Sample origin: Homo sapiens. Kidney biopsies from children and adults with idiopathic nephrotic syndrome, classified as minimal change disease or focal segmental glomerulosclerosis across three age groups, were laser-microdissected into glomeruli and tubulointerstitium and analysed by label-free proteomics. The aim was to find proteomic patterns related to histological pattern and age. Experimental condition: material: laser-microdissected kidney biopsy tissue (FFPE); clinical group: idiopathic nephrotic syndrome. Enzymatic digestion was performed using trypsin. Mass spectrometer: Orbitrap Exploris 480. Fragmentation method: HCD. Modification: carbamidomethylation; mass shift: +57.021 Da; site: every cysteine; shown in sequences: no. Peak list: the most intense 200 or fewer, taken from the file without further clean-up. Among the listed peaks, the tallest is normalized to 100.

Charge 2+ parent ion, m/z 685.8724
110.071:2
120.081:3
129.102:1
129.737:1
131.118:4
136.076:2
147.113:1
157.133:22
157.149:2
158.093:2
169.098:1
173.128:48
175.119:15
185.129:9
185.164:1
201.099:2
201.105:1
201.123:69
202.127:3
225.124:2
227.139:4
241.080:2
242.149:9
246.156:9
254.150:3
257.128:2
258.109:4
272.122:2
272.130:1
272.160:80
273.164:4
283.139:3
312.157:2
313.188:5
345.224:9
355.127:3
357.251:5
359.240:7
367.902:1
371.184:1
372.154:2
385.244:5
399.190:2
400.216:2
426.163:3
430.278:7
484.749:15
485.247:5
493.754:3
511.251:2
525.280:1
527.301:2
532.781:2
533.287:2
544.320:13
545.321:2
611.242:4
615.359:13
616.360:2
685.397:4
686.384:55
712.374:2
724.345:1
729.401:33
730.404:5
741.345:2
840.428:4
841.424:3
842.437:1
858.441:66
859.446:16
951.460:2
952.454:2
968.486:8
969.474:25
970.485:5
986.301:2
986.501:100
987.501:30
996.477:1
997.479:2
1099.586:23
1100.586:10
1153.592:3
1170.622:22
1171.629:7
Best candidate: SLAIQENANALAR 99%
Mods: none | Elemental formula: C57H99N19O20 | Error: -0.8 ppm | Share of listed intensity explained: 83% | Bonds covered: 11 of 12 | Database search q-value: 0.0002 | Organism: Homo sapiens | Neutral mass: 1369.730 Da | Residues whose order the peaks leave open: S1-L2
Ion assignments: 175.119 (y1); 246.156 (y2); 359.240 (y3); 430.278 (y4); 544.320 (y5); 615.359 (y6); 729.401 (y7); 858.441 (y8); 986.501 (y9); 493.754 (y9 2+); 1099.586 (y10); 1170.622 (y11); 201.123 (b2); 272.160 (b3); 385.244 (b4); 158.093 (y1-NH3); 712.374 (y7-NH3); 840.428 (y8-H2O); 968.486 (y9-H2O); 969.474 (y9-NH3); 484.749 (y9-H2O 2+); 1153.592 (y11-NH3); 254.150 (b3-H2O); 173.128 (a2); 357.251 (a4); 157.133 (int(LA-CO)); 185.129 (int(LA)); 242.149 (int(IQ)); 258.109 (int(QE)); 313.188 (int(AIQ)); 372.154 (int(QEN)); 202.127 (b2 13C); 273.164 (b3 13C); 485.247 (y9-H2O 2+ 13C); 545.321 (y5 13C); 616.360 (y6 13C); 730.404 (y7 13C); 859.446 (y8 13C); 970.485 (y9-NH3 13C); 987.501 (y9 13C); 1100.586 (y10 13C); 1171.629 (y11 13C)